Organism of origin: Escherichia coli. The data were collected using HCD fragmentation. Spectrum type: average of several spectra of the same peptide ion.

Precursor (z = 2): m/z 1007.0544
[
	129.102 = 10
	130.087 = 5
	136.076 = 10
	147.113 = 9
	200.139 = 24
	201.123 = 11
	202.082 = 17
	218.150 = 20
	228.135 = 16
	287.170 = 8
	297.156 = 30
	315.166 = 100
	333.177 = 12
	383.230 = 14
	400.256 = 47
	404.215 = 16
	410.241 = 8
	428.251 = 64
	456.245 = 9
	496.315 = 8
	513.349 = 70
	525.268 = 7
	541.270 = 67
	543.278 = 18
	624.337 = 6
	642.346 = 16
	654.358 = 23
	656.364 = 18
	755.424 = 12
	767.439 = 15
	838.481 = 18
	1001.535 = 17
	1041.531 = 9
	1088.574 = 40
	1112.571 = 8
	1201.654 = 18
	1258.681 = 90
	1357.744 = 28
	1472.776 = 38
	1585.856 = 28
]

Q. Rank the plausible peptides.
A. ISNILDVGLSYALIHADAK (prob. 99%)

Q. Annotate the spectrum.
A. 147.113 (y1); 218.150 (y2); 333.177 (y3); 404.215 (y4); 541.270 (y5); 654.358 (y6); 767.439 (y7); 838.481 (y8); 1001.535 (y9); 1088.574 (y10); 1201.654 (y11); 1258.681 (y12); 1357.744 (y13); 1472.776 (y14); 1585.856 (y15); 201.123 (b2); 315.166 (b3); 428.251 (b4); 656.364 (b6); 755.424 (b7); 129.102 (y1-H2O); 130.087 (y1-NH3); 200.139 (y2-H2O); 297.156 (b3-H2O); 410.241 (b4-H2O); 287.170 (a3); 400.256 (a4); 202.082 (int SN); 228.135 (int NI); 456.245 (int NILD); 136.076 (imm. Y)